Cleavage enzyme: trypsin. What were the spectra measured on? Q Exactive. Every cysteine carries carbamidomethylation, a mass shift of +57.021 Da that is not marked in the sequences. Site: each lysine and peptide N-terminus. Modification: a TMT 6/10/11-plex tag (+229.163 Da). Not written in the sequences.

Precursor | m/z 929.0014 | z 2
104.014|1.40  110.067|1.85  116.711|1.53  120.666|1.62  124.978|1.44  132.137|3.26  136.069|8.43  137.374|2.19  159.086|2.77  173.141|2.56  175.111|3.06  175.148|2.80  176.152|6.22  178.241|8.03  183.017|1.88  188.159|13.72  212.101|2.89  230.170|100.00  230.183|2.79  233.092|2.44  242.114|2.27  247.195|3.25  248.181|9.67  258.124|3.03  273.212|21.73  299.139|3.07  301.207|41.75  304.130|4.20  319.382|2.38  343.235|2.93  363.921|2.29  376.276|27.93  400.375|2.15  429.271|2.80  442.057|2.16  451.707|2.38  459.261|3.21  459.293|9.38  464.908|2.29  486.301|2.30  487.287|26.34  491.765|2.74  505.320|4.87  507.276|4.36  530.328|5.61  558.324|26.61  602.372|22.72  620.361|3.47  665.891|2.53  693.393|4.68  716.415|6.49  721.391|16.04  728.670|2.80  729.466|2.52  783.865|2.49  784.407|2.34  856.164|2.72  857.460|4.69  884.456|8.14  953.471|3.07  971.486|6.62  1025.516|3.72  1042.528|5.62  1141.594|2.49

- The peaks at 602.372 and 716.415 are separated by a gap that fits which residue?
  Taking the difference yields 114.043, in agreement with asparagine (N), residue mass 114.043.

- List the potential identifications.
  1. AWAYYSAVNPEK (0.99)

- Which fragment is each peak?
  376.28 [y1], 505.32 [y2], 602.37 [y3], 716.42 [y4], 301.21 [b1], 487.29 [b2], 558.32 [b3], 721.39 [b4], 884.46 [b5], 971.49 [b6], 1042.53 [b7], 1141.59 [b8], 953.47 [b6-18], 273.21 [a1], 459.29 [a2], 530.33 [a3], 693.39 [a4], 212.10 [internal NP], 258.12 [internal WA], 230.17 [cleaved tag]

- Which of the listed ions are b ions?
  b1, b2, b3, b4, b5, b6, b7 and b8.

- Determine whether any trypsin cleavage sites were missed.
  Missed cleavages: none.